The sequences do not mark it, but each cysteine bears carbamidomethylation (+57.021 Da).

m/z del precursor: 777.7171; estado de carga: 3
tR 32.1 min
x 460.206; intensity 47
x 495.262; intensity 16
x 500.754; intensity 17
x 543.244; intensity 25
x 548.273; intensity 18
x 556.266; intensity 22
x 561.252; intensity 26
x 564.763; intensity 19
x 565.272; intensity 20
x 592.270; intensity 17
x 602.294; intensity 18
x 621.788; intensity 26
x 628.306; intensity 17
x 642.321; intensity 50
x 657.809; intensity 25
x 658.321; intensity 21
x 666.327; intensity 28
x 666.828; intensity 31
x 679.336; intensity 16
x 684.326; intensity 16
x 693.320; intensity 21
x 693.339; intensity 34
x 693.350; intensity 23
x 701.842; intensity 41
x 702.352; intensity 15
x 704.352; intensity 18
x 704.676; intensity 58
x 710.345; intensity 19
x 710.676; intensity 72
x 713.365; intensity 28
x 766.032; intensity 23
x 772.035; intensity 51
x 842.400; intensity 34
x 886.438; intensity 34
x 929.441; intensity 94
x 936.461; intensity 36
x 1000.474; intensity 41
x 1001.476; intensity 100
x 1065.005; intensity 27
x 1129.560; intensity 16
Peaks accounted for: 460.206 b4, 495.262 y5, 500.754 b9-H2O++, 543.244 b5-H2O, 556.266 y11-NH3++, 561.252 b5, 564.763 y11++, 602.294 b11++, 621.788 y12++, 642.321 y6, 657.809 b12-NH3++, 666.327 b12++, 666.828 b12++ 13C, 693.339 b13-NH3++, 701.842 b13++, 710.345 y20+++, 713.365 y7, 772.035 p-NH3+++, 842.400 y8, 929.441 y9, 936.461 y18++, 1000.474 y10, 1001.476 b9-NH3, 1065.005 y20++
Proposed peptides: {"TTQETIDKTANQASEAFSGFGK": "90%"}
Elemental formula: C99H155N27O38
Theoretical neutral mass: 2330.1026 Da
Precursor mass error: +11.5 ppm
Backbone bonds with an ion: 11 of 21
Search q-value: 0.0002
Source protein: Adipogenesis regulatory factor (JEQ12_013041, A0A835ZRK7)
Organism: Ovis aries
Order taken from the database: Q3-E4, I6-A10, S18-K22

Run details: In terms of species, the sample is from Ovis aries. Proteomic profiling of biodegradable small-diameter tissue-engineered vascular grafts explanted from the sheep carotid artery after long-term implantation, to find molecular signatures of graft remodelling or failure. Grafts are compared with intact contralateral carotid arteries from the same animals. Protein digestion was performed with trypsin. Data acquired on timsTOF Pro.